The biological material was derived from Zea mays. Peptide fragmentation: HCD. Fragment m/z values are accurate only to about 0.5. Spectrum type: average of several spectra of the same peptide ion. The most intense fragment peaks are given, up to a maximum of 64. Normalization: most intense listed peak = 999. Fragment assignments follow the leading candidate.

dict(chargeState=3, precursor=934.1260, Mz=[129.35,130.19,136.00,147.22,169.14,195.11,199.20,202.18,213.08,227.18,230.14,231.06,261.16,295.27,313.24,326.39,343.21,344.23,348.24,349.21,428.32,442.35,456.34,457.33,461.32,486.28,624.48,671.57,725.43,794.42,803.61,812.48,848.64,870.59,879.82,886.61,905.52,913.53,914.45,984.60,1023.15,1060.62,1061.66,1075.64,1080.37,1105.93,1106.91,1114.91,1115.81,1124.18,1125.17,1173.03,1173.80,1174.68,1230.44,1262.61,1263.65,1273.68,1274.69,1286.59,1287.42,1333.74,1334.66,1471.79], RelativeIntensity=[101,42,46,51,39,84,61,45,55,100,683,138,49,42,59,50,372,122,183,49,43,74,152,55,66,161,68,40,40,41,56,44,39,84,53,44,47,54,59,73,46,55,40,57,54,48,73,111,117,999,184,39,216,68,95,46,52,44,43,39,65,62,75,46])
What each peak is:
- b2, 230.14
- b3, 343.21
- y3, 348.24
- b4, 456.34
- y21-H2O 2+ or y21-NH3 2+, 1114.91
- y4, 461.32
- y12, 1333.74
- b2-NH3, 213.08
- y9, 1060.62
- y8, 913.53
- y1, 147.22
- y2, 261.16
- Y immonium, 136.00
- y11, 1262.61
- a2, 202.18
- y7, 812.48
- a4, 428.32
- y7-H2O, 794.42
- y6, 725.43
- y9 isotope, 1061.66
- y22 2+, 1173.03
What it could be:
#1 TQIIVPSQSSTSTHASDFTSTYISNK (confidence 99%)
Mods: none
Elemental formula: C120H190N32O45
Calculated mass: 2799.3563 Da
Intensity explained: 36%
Backbone bonds with an ion: 13 of 25